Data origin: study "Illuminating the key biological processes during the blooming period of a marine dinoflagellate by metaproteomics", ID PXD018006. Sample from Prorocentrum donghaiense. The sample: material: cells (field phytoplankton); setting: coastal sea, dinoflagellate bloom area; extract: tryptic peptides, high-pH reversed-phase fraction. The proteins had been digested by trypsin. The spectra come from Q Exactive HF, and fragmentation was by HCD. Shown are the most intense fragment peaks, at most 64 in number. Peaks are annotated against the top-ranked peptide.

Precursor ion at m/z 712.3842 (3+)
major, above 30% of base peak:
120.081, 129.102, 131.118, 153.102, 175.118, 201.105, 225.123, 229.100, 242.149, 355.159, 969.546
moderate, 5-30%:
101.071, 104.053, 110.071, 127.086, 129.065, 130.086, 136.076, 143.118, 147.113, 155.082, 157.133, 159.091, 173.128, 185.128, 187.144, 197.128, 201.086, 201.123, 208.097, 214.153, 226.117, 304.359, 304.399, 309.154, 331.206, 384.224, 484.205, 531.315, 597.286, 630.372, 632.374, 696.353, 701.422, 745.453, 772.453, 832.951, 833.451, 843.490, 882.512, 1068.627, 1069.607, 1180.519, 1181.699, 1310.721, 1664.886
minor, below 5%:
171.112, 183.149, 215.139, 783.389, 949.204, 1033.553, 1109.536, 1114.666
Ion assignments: Imm-M (104.053); Imm-H (110.071); y1 (175.118); int(PGA) (226.117); y3 (331.206); int(PGAE) (355.159); int(PGAEE) (484.205); int(PGAEEL) (597.286); y6 (632.374); y7 (745.453); y16^2 (832.951); y8 (882.512); y9 (969.546); y10 (1068.627); y11 (1181.699); y12 (1310.721); y16 (1664.886)
Leading candidate: ILPM[Oxidation]PGAEELVSHLSTLGVR (confidence 0.90)
Molecular formula: C94H159N25O29S
Theoretical neutral mass: 2134.1456 Da
Precursor error: -7.0 ppm
Explained intensity: 30%
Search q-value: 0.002
Source protein: Uncharacterized protein (PCOR1329_LOCUS52597, A0ABN9UY43)
Protein positions: 100-119